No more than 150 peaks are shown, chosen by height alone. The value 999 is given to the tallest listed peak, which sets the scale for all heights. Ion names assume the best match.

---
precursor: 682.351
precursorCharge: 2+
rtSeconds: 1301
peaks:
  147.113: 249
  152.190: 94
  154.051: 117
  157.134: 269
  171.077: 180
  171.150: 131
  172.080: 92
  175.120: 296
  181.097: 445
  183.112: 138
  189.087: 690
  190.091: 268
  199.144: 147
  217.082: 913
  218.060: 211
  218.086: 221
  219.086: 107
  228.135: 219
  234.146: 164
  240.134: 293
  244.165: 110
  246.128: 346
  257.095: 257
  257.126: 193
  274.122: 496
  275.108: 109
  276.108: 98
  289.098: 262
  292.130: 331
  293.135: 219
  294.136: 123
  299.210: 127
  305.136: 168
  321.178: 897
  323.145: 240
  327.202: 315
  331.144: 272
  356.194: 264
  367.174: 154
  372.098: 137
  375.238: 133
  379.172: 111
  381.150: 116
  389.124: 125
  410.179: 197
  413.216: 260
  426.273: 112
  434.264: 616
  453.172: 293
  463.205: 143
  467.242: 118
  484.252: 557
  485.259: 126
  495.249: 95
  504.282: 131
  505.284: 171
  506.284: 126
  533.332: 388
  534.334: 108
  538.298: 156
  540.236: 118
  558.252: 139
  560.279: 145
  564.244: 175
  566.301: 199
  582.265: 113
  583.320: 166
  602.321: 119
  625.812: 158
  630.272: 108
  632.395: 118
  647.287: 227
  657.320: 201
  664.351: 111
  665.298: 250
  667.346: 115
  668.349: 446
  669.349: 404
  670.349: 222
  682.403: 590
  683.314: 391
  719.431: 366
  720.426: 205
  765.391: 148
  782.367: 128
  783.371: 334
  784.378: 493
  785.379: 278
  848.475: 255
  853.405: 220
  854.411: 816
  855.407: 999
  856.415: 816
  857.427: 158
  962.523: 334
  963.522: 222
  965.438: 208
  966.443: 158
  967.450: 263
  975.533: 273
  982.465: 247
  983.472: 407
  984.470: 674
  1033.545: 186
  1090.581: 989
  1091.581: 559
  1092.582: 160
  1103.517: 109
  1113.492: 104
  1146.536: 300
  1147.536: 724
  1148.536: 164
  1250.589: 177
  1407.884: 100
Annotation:
mz,ion
147.113,y1
234.146,y2
246.128,a2
274.122,b2
289.098,C[Carbamidomethyl]GA internal
321.178,y3
331.144,b3
434.264,y4
533.332,y5
534.334,y5 isotope
625.812,y12++
632.395,y6
719.431,y7
848.475,y8
962.523,y9
963.522,y9 isotope
1033.545,y10
1090.581,y11
1091.581,y11 isotope
1092.582,y11 2nd isotope
1250.589,y12
Sequence: LC[Carbamidomethyl]GANESVVISSK (confidence 0.99)
Modified residues: carbamidomethylation on C2 | Intensity explained: 24% | Bonds covered: 12 of 12 | Neutral mass: 1362.687 Da
Probable co-eluting peptide: SEYQADYESLR (2+, m/z 680.81): y1 175.120, b2 217.082, y3 375.238, y4 504.282, y5 667.346, y6 782.367, y7 853.405

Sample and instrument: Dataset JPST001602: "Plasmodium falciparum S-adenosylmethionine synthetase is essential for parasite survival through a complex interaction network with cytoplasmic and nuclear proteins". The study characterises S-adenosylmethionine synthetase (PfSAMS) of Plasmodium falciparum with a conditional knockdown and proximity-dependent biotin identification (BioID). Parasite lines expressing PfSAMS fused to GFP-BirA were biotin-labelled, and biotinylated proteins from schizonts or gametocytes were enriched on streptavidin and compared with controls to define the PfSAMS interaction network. Sample conditions: organism: Plasmodium falciparum; strain: NF54; extract: streptavidin pull-down of biotinylated proteins; method: nanoLC-MS/MS Orbitrap Exploris 480 DDA positive mode. The digest was prepared with trypsin. The fragments were produced by HCD.